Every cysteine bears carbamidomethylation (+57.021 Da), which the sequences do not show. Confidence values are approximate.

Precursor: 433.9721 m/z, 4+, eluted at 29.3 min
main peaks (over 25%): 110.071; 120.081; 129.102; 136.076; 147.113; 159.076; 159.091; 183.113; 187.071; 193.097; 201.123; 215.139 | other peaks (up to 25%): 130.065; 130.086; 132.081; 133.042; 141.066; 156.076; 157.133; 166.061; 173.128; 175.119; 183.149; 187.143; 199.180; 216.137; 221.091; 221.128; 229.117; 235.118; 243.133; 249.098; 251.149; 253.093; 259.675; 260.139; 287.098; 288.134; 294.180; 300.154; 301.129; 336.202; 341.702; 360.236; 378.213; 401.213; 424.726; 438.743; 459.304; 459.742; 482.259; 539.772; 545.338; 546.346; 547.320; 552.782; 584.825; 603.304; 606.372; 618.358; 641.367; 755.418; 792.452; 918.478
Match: DALEVTWYHAANSKK
Conf.: 0.99
Mass error: +0.7 ppm | Intensity explained: 61% | Protein: Protein FAM151A (FAM151A, Q8WW52) | Protein's organism: Homo sapiens | Neutral mass: 1731.859 Da
Ion assignments: 110.071 Imm-H; 129.102 y_1-18; 130.086 y_1-17; 136.076 Imm-Y; 147.113 y_1; 159.076 a_2; 159.091 Imm-W; 173.128 internal-VT-28; 183.113 y_5^3; 187.071 b_2; 201.123 internal-VT; 215.139 internal-LE-28; 229.117 internal-EV; 243.133 internal-LE; 260.139 internal-TW-28; 288.134 internal-TW; 300.154 b_3; 301.129 internal-YH; 378.213 y_7^2; 401.213 internal-ANSK; 459.742 y_8^2; 547.320 y_5; 552.782 y_9^2; 603.304 y_10^2; 618.358 y_6; 755.418 y_7; 918.478 y_8

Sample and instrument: Sample origin: Homo sapiens. The sample: material: urine; clinical group: healthy; extract: protein fraction (ultrafiltration retentate, digested); fraction: fraction 7-9; method: LC-MS/MS, Q Exactive. The technique used to fragment the peptides was HCD.